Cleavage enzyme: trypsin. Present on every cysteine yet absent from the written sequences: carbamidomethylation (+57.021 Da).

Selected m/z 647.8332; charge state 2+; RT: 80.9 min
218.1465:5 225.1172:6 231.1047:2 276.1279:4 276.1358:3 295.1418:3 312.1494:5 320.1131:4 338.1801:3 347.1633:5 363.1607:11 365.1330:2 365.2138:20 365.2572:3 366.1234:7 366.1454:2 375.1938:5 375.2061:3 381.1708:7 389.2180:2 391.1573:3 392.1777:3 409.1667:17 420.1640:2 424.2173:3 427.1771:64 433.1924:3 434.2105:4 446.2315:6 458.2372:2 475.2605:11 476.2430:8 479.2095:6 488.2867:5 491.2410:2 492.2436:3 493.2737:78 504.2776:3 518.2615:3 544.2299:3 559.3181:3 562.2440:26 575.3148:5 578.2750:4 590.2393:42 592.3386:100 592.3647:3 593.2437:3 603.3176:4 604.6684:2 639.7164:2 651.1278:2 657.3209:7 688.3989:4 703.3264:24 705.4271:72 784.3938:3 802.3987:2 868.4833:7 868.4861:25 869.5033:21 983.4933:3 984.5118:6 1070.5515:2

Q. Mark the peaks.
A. 592.3386 (y5), 493.2737 (y4), 705.4271 (y6), 427.1771 (b4), 590.2393 (b5), 562.2440 (a5), 868.4861 (y7), 703.3264 (b6), 365.2138 (y3), 409.1667 (b4-H2O), 475.2605 (y4-H2O), 476.2430 (y4-NH3), 366.1234 (int SDY), 479.2095 (int ISDY), 225.1172 (b2), 218.1465 (y2), 312.1494 (b3), 575.3148 (y5-NH3), 688.3989 (y6-NH3), 392.1777 (int DYL), 784.3938 (b7-H2O), 504.2776 (int YLVQ), 983.4933 (y8), 1070.5515 (y9), 802.3987 (b7)

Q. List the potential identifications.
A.
- [-17.0265]-QISDYLVQFAK | 99%

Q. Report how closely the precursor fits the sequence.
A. Expected m/z 647.8375; deviation -6.7 ppm.

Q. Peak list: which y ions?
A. y2, y3, y4, y5, y6, y7, y8 and y9.

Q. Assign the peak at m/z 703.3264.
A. m/z 703.3264 corresponds to b6, i.e. the first 6 residues (QISDYL), charge 1+.